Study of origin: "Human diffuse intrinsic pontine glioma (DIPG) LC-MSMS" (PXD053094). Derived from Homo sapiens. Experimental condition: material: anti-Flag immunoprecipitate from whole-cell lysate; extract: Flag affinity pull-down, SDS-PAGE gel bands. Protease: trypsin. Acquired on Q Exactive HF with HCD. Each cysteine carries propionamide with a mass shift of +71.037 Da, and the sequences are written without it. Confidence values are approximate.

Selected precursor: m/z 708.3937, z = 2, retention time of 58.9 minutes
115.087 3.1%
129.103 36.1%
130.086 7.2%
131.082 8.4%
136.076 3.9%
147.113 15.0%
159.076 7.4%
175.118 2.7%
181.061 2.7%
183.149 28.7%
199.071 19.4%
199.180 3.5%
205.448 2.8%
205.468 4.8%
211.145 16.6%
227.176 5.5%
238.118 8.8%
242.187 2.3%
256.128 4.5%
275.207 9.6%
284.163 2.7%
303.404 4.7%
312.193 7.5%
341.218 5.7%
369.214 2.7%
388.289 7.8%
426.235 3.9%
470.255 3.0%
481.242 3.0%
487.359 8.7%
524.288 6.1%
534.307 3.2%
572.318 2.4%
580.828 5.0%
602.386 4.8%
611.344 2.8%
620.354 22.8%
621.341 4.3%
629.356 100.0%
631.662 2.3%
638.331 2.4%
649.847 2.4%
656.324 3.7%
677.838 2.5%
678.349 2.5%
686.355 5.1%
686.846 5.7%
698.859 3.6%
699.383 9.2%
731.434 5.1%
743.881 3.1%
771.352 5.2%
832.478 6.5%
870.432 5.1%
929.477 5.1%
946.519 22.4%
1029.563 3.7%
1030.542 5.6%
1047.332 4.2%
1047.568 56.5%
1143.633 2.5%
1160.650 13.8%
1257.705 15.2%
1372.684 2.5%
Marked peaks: y1 +K (147.113); y2 +K (275.207); y3 +L (388.289); y4 +V (487.359); y5 +D (602.386); y6 +E (731.434); y7 +T (832.478); y8 +N (946.519); y9 +T (1047.568); y9 2+ (524.288); y10 +L (1160.650); y10 2+ (580.828); y11 +P (1257.705); y11 2+ (629.356); b2 +GT (159.076); b3 +P (256.128); b4 +L (369.214); b5 +T (470.255); y1-H2O (129.103); y1-NH3 (130.086); y9-H2O (1029.563); y9-NH3 (1030.542); y10-NH3 (1143.633); y10-NH3 2+ (572.318); y11-H2O 2+ (620.354); b3-H2O (238.118); a2 (131.082); a4 (341.218); precursor-H2O 2+ (699.383); internal PL-CO (183.149); internal PL (211.145); internal LK (242.187); internal TPL (312.193); internal PLTN (426.235); internal PLTNTE (656.324)
Rank 1: GTPLTNTEDVLKK
Posterior probability: 0.99
PTMs: none
Chemical formula: C61H106N16O22
Calculated mass: 1414.7668 Da
Bond coverage: 11 of 12
Source protein: DNA-directed RNA polymerase III subunit RPC7 (POLR3G, O15318)
Location: 132-144
Organism: Homo sapiens
Neutral mass: 1414.773 Da
Order not fixed by the main ion series: G1-T2